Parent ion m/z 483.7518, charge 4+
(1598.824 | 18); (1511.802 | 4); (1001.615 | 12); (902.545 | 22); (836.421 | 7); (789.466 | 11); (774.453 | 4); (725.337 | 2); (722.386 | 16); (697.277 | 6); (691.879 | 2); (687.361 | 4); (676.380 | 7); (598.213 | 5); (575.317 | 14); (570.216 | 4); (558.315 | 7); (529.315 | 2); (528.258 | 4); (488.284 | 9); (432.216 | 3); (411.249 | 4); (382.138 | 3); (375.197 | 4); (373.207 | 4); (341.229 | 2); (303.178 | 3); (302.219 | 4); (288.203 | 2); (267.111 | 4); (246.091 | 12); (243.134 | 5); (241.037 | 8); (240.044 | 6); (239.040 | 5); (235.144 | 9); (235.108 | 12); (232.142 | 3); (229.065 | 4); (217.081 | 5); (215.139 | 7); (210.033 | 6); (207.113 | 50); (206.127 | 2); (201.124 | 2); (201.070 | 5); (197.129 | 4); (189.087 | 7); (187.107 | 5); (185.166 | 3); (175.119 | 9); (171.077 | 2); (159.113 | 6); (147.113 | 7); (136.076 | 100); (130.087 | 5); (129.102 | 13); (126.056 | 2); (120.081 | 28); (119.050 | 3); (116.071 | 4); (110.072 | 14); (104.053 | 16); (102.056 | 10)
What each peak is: -
Peptide candidates: unidentified

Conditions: The sample was obtained from Bacillus subtilis subsp. subtilis str. 168. Sample details: strain: 168. Enzyme used for proteolysis: trypsin. MS/MS acquired on Q Exactive.